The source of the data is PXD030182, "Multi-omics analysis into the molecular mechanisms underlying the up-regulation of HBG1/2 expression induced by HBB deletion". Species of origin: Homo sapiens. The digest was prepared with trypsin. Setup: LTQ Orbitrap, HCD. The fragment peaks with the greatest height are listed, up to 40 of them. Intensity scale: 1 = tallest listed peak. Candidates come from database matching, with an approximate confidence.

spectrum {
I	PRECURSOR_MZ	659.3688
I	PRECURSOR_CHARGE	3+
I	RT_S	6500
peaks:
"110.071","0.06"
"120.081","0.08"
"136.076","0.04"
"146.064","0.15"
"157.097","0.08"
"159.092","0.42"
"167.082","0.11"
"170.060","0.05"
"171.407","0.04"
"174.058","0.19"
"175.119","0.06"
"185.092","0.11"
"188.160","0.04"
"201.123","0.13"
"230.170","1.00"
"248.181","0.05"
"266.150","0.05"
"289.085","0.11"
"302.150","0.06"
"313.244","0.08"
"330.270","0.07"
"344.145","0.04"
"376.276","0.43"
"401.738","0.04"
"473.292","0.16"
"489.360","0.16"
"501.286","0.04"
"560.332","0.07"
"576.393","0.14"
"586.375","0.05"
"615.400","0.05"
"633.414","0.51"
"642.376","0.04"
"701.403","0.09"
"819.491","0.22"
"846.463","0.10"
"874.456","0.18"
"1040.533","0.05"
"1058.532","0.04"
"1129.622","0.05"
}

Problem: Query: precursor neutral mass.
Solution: Taking the proton mass 1.00728 off the m/z and then multiplying by 3 gives 1975.085 Da.

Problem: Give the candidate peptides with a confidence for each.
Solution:
#1 (+42.01)-MDLDK(+229.16)PSVWGSLK(+229.16), high, 99%

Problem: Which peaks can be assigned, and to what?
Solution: whole tag at 230.170 | y4+ at 633.414 | y1+ at 376.276 | imm(W) at 159.092 | y5+ at 819.491 | b1+ at 174.058 | b5+ at 874.456 | y2+ at 489.360 | int. DK(+229.16) at 473.292 | a1+ at 146.064 | y3+ at 576.393 | int. SL at 201.123 | b2+ at 289.085 | int. PS-H2O at 167.082 | int. PS at 185.092 | a5+ at 846.463 | int. DLDK(+229.16) at 701.403 | int. PS-CO at 157.097 | int. LDK(+229.16) at 586.375 | b7-H2O+ at 1040.533 | y4-H2O+ at 615.400 | int. DLD at 344.145 | y5-NH3++ at 401.738 | b7+ at 1058.532